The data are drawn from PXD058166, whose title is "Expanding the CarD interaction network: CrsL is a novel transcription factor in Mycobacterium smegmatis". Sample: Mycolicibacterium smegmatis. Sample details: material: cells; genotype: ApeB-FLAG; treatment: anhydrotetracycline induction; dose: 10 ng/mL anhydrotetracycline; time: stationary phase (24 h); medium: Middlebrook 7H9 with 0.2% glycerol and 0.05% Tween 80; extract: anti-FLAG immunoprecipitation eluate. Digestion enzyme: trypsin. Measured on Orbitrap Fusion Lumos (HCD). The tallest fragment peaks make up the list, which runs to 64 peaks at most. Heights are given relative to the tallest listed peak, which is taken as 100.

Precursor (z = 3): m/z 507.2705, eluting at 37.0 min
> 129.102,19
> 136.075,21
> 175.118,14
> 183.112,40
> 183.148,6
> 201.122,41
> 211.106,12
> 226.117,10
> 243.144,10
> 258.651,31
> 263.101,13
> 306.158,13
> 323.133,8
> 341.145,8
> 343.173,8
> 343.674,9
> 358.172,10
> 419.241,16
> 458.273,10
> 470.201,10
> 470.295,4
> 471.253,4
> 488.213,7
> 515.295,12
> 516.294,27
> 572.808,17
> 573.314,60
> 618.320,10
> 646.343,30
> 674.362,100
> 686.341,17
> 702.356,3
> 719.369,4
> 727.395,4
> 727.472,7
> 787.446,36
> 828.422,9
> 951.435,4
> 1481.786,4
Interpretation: EVFDNKITGPIMR
Confidence in the match: 99%
Mods: none; Formula: C67H110N18O20S; Calculated monoisotopic mass: 1518.7864 Da; Matched intensity: 70%; Bond coverage: 11 of 12; From protein: Acyltransferase family protein (MSMEG_6409, A0R634); Protein's organism: Mycolicibacterium smegmatis; Observed mass: 1518.790 Da; Order not shown by the fragments: E1-V2
Interpreted peaks:
- y6, 674.362
- y5, 573.314
- a2, 201.122
- y7, 787.446
- y4^2+, 258.651
- y11^2+, 646.343
- y4, 516.294
- y10^2+, 572.808
- y3, 419.241
- y1, 175.118
- internal-FD, 263.101
- y2, 306.158
- b2-H2O, 211.106
- y9^2+, 515.295
- internal-NK, 243.144
- y8^2+, 458.273
- b3-H2O, 358.172
- b7-H2O, 828.422
- internal-DNKI, 471.253